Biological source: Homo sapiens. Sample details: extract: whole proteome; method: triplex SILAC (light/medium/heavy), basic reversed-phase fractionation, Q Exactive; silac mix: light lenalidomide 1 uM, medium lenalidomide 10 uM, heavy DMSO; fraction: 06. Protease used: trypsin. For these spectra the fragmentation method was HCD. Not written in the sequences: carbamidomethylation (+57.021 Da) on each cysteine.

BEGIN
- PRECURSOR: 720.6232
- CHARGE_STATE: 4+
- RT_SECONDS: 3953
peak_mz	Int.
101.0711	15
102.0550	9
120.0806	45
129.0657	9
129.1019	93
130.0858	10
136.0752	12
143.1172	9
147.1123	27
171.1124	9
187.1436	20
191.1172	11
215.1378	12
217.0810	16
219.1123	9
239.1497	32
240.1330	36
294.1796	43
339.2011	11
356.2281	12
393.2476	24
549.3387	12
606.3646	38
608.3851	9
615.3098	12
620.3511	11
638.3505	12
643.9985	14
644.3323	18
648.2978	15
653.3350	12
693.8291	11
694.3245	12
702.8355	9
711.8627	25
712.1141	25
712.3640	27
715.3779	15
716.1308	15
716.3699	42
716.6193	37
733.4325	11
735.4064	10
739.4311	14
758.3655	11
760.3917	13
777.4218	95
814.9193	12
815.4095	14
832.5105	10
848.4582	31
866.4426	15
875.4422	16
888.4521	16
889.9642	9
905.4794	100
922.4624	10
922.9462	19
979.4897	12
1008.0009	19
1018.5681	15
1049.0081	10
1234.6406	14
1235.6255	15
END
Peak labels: a1 101.07, imm(E) 102.06, b2-H2O++ 120.08, internal GA 129.07, y1-H2O 129.10, y1-NH3 130.09, internal LG-CO 143.12, y1 147.11, internal LG 171.11, internal SE 217.08, b2-H2O 239.15, b2-NH3 240.13, y2 294.18, b3-NH3 339.20, b3 356.23, y3 393.25, y5 549.34, y6 606.36, b6-NH3 638.35, b12-H2O++ 693.83, b12-NH3++ 694.32, b12++ 702.84, parent-NH3++++ 716.37, parent-NH3++++ M+1 716.62, b13-NH3++ 758.37, y8-NH3 760.39, y8 777.42, b14-NH3++ 814.92, y9 848.46, y10-NH3 888.45, y10 905.48, b16-H2O++ 922.46, b16-NH3++ 922.95, b17-NH3++ 979.49, b18-NH3++ 1008.00, y11 1018.57, y20++ 1049.01, y13 1234.64
Candidates:
  QKVGELKDDDFEKISELGAGNGGVVFK [very high]
Elemental formula: C127H203N33O43; Protein: Dual specificity mitogen-activated protein kinase kinase 1 (MAP2K1, Q02750); Position in protein: 58-84; Organism: Homo sapiens; Observed mass: 2878.464 Da; Stretches of unproven order: Q1-V3, G4-K7, D8-E12, K13-I14, S15-E16, G20-N21, G23-V24